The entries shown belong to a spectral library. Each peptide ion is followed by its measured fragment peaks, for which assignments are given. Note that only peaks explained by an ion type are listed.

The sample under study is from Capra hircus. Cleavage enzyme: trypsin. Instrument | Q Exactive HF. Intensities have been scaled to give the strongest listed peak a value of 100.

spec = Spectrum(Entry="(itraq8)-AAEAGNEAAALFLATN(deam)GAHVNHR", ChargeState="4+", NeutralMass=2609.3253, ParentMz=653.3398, mass_to_charge=[102.055, 110.071, 143.082, 157.133, 172.072, 175.119, 185.129, 214.119, 226.083, 233.165, 243.109, 244.092, 256.166, 261.160, 312.178, 331.677, 332.198, 376.246, 395.707, 426.221, 447.283, 453.220, 503.744, 525.292, 539.263, 576.325, 595.809, 647.363, 662.349, 704.384, 790.408, 818.429, 905.434, 947.465, 1006.479, 1018.512, 1077.517, 1190.605], height=[73, 34, 20, 22, 18, 39, 28, 13, 12, 67, 11, 20, 21, 54, 18, 20, 28, 85, 34, 35, 55, 33, 32, 29, 26, 100, 11, 43, 29, 50, 89, 56, 55, 33, 46, 14, 49, 13], ion=["imm E", "imm H", "internal AA", "internal AL-CO", "internal GN", "y1", "internal AL", "internal VN", "internal NE-H2O", "internal LF-CO", "internal AGN", "internal NE", "internal AAL", "internal LF", "y2", "y5++", "internal ALF", "b1", "y7++", "y3", "b2", "y8++", "y9++", "y4", "y10++", "b3", "y11++", "b4", "y5", "b5", "y7", "b6", "y8", "b7", "y9", "b8", "y10", "y11"])
Est. probability: 0.99

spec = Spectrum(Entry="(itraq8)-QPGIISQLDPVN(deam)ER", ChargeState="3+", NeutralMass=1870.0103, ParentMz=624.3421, mass_to_charge=[101.071, 102.055, 112.087, 127.087, 155.082, 158.093, 169.133, 175.119, 197.129, 201.124, 216.098, 268.165, 286.152, 287.136, 304.162, 308.160, 311.173, 329.179, 402.164, 405.272, 419.189, 433.267, 518.251, 570.318, 587.341, 596.343, 597.304, 598.290, 615.310, 672.433, 700.426, 730.337, 813.509, 843.419, 1058.518], height=[8, 2, 2, 4, 17, 4, 6, 23, 5, 4, 10, 9, 5, 4, 100, 4, 2, 2, 6, 7, 23, 93, 3, 2, 40, 2, 2, 3, 47, 9, 26, 7, 3, 4, 3], ion=["imm Q", "imm E", "imm R-NH3", "internal PG-CO", "internal PG", "y1-NH3", "internal PV-CO", "y1", "internal PV", "internal IS", "internal SQ", "internal PGI", "y2-H2O", "y2-NH3", "y2", "y5++", "internal ISQ-H2O", "internal ISQ", "y3-NH3", "a1", "y3", "b1", "y4", "b3-NH3", "b3", "internal PGIISQ", "y5-H2O", "y5-NH3", "y5", "a4", "b4", "y6", "b5", "y7", "y9"])
Est. probability: 0.99

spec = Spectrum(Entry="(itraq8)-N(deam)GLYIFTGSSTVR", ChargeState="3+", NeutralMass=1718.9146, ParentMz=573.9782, mass_to_charge=[136.076, 158.093, 175.120, 305.211, 420.234, 477.257, 549.300, 562.345, 590.342, 606.318, 707.375, 725.413, 753.408, 854.437, 866.478], height=[100, 12, 33, 17, 44, 44, 17, 19, 65, 38, 42, 24, 63, 34, 15], ion=["imm Y", "y1-NH3", "y1", "intact tag", "b1", "b2", "y5", "a3", "b3", "y6", "y7", "a4", "b4", "y8", "b5"])
Est. probability: 0.99